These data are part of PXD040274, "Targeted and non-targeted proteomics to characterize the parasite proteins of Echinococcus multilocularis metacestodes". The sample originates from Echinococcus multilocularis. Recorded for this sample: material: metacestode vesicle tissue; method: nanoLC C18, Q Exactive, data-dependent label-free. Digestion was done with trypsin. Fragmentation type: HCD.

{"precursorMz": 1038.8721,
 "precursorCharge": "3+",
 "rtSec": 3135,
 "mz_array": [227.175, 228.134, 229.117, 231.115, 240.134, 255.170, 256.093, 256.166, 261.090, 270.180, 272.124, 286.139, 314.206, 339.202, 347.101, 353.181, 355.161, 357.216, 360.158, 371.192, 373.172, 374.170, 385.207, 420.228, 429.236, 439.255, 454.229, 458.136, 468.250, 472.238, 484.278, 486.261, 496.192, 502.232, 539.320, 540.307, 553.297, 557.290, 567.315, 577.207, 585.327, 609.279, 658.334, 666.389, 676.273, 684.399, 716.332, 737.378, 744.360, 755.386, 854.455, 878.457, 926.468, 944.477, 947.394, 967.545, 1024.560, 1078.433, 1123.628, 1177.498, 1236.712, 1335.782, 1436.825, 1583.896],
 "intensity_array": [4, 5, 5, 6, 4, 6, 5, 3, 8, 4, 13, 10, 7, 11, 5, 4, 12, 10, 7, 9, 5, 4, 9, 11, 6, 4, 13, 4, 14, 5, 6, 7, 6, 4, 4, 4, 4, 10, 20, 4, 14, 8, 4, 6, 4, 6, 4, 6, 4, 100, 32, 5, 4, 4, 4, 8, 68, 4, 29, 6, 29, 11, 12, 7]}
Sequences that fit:
1) TVLDGVVMELQDC[+57.0215]AFTVLVGIVPTHC[+57.0215]LK [99%]
Elemental formula: C138H228N34O41S3; Theoretical neutral mass: 3113.5963 Da; Mass error: -0.6 ppm; Bond coverage: 18 of 27; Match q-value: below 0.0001; Source protein: Malate dehydrogenase, cytoplasmic (EmuJ_000417100, A0A068Y451); Species: Echinococcus multilocularis; Measured neutral mass: 3113.594 Da; Order not shown by the fragments: T1-L3, M8-E9, L10-A14, C26-K28
Assignments: 229.117 is internal LD; 231.115 is internal VM; 256.166 is internal GVV; 261.090 is internal ME; 270.180 is internal LVG; 272.124 is internal DGV; 286.139 is internal LDG; 314.206 is b3; 347.101 is internal DC[+57.0215]A; 353.181 is internal ELQ-H2O; 360.158 is internal VME; 371.192 is internal ELQ; 385.207 is internal VLDG; 420.228 is y3; 429.236 is b4; 468.250 is b5-H2O; 484.278 is y8 2+; 486.261 is b5; 502.232 is internal MELQ; 557.290 is y4; 567.315 is b6-H2O; 585.327 is b6; 609.279 is internal PTHC[+57.0215]L; 658.334 is y5; 666.389 is b7-H2O; 684.399 is b7; 737.378 is y6-H2O; 755.386 is y6; 854.455 is y7; 926.468 is b9-H2O; 944.477 is b9; 967.545 is y8; 1024.560 is y9; 1123.628 is y10; 1236.712 is y11; 1335.782 is y12; 1436.825 is y13; 1583.896 is y14